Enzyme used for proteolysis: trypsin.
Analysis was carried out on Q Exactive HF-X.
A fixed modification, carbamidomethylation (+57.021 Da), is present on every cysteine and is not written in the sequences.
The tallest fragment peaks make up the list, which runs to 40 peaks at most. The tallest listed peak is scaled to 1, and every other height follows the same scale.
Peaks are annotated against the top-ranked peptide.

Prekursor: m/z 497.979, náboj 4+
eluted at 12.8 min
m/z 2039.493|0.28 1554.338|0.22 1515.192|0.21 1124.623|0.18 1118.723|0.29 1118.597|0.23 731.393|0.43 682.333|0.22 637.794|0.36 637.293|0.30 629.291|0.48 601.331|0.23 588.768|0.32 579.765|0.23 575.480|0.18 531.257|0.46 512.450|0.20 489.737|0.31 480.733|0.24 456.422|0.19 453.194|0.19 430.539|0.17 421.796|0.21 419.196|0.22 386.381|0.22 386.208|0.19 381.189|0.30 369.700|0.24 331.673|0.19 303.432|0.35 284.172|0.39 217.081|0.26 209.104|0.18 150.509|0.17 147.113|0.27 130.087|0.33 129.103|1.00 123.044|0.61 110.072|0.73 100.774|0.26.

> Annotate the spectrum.
147.113	y1 +K
284.172	y2 +H
381.189	y6^2
531.257	y9^2 +GKD
588.768	y10^2 +D
637.293	y11^2 +P
386.208	b3 +KEQ
629.291	b5 +QD
129.103	y1-H2O
130.087	y1-NH3
579.765	y10-H2O^2
110.072	imm H
637.794	y11^2 isotope

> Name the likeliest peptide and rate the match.
KEQQDSPDGKDSFQDHK (99%)

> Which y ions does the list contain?
y1, y2, y6, y9, y10 and y11.